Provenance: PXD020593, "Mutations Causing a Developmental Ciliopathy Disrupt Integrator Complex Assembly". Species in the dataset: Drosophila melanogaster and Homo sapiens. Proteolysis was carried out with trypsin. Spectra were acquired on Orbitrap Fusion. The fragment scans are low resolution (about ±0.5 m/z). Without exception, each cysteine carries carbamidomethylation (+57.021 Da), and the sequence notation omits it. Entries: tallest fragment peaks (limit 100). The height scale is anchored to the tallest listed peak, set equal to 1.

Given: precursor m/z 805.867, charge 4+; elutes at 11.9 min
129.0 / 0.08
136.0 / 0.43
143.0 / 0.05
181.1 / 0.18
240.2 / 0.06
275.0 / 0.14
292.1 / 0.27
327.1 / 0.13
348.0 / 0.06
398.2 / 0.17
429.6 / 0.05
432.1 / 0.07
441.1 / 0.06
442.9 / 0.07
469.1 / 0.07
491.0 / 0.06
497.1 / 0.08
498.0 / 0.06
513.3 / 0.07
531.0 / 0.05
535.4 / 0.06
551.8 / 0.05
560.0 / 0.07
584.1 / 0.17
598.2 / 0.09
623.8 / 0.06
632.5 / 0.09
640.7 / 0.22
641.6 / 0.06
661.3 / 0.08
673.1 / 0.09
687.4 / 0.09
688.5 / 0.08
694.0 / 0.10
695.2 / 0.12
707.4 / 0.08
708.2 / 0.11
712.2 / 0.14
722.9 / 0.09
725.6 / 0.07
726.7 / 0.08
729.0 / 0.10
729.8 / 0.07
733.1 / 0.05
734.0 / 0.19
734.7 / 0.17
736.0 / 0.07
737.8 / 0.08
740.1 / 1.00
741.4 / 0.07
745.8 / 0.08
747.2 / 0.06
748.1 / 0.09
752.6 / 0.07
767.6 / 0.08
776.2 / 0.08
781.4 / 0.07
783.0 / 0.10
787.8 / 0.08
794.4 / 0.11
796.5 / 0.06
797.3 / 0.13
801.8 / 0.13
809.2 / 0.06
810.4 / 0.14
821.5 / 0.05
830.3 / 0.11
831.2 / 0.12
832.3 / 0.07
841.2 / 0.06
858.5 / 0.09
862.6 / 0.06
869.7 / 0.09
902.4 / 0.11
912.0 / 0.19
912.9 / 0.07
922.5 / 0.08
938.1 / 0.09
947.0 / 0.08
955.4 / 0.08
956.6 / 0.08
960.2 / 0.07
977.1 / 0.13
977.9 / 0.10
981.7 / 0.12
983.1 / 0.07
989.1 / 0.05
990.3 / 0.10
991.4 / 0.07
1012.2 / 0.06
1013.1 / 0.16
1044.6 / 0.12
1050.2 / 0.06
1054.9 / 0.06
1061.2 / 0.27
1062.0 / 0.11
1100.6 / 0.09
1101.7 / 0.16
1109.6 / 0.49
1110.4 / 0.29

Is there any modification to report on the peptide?
No, nothing to report.

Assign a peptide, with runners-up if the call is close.
YQPDNAADQPPNSYGQGHPNGQHISDKER
Confidence in the match: 99%

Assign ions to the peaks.
y3 432.1 | y15(2+) 830.3 | y16(2+) 912.0 | y17(2+) 955.4 | y19(2+) 1061.2 | y20(2+) 1109.6 | y20(3+) 740.1 | y21(3+) 783.0 | b2 292.1 | b14(2+) 781.4 | b17(2+) 902.4 | b2-NH3 275.0 | b10 or y20-H2O(2+) 1100.6 | imm. Y 136.0

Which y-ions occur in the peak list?
y3, y15, y16, y17, y19, y20 and y21.

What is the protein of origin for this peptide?
Eukaryotic translation initiation factor 2A (eIF2A, Q9VNX8, Drosophila melanogaster), residues 560 to 588.

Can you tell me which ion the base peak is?
What appears at m/z 740.1 is y20(3+), namely the last 20 residues (PPNSYGQGHPNGQHISDKER), charge 3+.

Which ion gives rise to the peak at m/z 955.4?
m/z 955.4 is assigned as y17(2+), that is, the last 17 residues (SYGQGHPNGQHISDKER), charge 2+.